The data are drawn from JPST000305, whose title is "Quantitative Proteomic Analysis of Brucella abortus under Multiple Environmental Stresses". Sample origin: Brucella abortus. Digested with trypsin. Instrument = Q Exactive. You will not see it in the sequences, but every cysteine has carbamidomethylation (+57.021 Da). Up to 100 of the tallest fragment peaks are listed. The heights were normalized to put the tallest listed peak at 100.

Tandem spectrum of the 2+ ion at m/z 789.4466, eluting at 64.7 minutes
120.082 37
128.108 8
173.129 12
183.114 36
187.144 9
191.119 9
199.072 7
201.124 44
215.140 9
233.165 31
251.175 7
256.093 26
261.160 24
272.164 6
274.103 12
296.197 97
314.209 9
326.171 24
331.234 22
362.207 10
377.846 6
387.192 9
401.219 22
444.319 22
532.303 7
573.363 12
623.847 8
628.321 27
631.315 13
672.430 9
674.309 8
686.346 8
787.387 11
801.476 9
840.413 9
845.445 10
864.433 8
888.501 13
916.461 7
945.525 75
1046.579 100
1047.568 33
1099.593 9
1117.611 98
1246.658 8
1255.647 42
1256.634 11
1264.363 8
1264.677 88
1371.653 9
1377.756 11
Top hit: VTIFATGSEVEIALK - very strong
Mods: none | Calculated monoisotopic mass: 1576.8712 Da | Backbone bonds with an ion: 11 of 14 | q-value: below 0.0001 | From protein: Transketolase (tkt, Q57BF3) | Residues: 550-564 | Species: Brucella abortus | Observed mass: 1576.879 Da
Annotation: y10 = 1046.579; y11 = 1117.611; b3-H2O = 296.197; y12 = 1264.677; y9 = 945.525; b2 = 201.124; F immonium = 120.082; b2-H2O = 183.114; int(IF-CO) = 233.165; int(GSE-H2O) = 256.093; int(IF) = 261.160; y4 = 444.319; y3 = 331.234; y8 = 888.501; y5 = 573.363; a2 = 173.129; int(GSE) = 274.103; y13 = 1377.756; int(TIF) = 362.207; y6 = 672.430; y11-H2O = 1099.593; b3 = 314.209; int(TI-CO) = 187.144; int(TI) = 215.140; y7 = 801.476; y12-H2O++ = 623.847; y12-H2O = 1246.658